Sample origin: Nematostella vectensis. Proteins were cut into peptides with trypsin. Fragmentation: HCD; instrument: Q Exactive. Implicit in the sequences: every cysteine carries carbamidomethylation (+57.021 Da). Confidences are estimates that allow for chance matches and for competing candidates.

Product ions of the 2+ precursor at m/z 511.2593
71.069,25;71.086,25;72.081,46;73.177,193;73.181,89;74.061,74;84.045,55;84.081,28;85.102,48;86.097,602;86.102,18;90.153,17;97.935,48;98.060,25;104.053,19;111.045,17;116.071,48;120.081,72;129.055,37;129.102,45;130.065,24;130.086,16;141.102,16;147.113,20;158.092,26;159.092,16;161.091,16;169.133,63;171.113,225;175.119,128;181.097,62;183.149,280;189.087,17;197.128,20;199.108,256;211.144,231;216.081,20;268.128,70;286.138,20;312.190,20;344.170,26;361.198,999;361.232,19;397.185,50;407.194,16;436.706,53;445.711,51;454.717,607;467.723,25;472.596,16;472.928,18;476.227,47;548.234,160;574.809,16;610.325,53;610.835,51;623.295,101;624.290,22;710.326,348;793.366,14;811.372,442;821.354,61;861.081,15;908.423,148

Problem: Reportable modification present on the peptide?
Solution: None to report.

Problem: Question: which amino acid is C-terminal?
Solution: The residue is arginine (R).

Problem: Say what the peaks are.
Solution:
ion	m/z
y1	175.12
y2	361.20
y3	476.23
y4	623.30
y5	710.33
y6	811.37
y7	908.42
y7^2+	454.72
b2	211.14
b3	312.19
y1-NH3	158.09
y2-NH3	344.17
y6-H2O	793.37
y6-H2O^2+	397.19
y7-H2O^2+	445.71
a2	183.15
internal TS-CO	161.09
internal PT-CO	171.11
internal PT-H2O	181.10
internal TS	189.09
internal PT	199.11
internal PTS-H2O	268.13
internal PTS	286.14
internal PTSFD	548.23
imm. T	74.06
imm. L/I	86.10
imm. F	120.08
imm. W	159.09

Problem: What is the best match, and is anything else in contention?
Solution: LPTSFDWR (0.99)

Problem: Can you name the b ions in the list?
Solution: b2 and b3.